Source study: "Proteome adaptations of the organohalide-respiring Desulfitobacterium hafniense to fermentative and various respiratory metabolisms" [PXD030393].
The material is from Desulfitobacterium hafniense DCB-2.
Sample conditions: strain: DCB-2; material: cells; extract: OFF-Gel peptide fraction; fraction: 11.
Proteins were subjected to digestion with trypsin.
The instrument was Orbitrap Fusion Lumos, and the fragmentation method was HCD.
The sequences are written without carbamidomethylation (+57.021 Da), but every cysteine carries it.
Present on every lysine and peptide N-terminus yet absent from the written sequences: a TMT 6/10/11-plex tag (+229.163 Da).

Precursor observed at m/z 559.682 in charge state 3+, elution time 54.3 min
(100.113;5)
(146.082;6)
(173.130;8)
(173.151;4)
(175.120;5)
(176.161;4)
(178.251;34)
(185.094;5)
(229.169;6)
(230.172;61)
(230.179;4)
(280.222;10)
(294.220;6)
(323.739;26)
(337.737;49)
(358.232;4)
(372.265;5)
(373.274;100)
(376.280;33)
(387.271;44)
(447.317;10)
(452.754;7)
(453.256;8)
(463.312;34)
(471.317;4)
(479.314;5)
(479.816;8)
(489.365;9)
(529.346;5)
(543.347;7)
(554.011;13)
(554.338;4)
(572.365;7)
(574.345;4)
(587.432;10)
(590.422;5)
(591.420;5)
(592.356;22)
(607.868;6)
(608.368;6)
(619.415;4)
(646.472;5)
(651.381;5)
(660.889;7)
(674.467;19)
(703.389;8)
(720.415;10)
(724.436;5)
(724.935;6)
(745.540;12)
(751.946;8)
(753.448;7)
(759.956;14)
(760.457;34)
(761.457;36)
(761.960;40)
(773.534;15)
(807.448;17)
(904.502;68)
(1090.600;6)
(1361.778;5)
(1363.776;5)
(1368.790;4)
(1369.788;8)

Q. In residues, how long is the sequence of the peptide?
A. Residue count: 9.

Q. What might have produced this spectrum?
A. KSVPSQESK (0.99)

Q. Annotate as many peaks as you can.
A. y1 = 376.280 | y2 = 463.312 | y3 = 592.356 | y4 = 720.415 | y5 = 807.448 | y6 = 904.502 | y6++ = 452.754 | y8 = 1090.600 | b1 = 587.432 | b1++ = 294.220 | b2 = 674.467 | b2++ = 337.737 | b3 = 773.534 | b3++ = 387.271 | b5++ = 479.314 | b6++ = 543.347 | b7++ = 607.868 | b8++ = 651.381 | y3-H2O = 574.345 | y4-NH3 = 703.389 | a2 = 646.472 | a3 = 745.540 | p-NH3+++ = 554.011 | internal-PS = 185.094 | tag ion = 230.172 | y6++ isotope = 453.256 | b7++ isotope = 608.368

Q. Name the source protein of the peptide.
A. Translation initiation factor IF-2 (infB, Q24UI6), residues 63 to 71.

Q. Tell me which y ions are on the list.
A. y1, y2, y3, y4, y5, y6 and y8.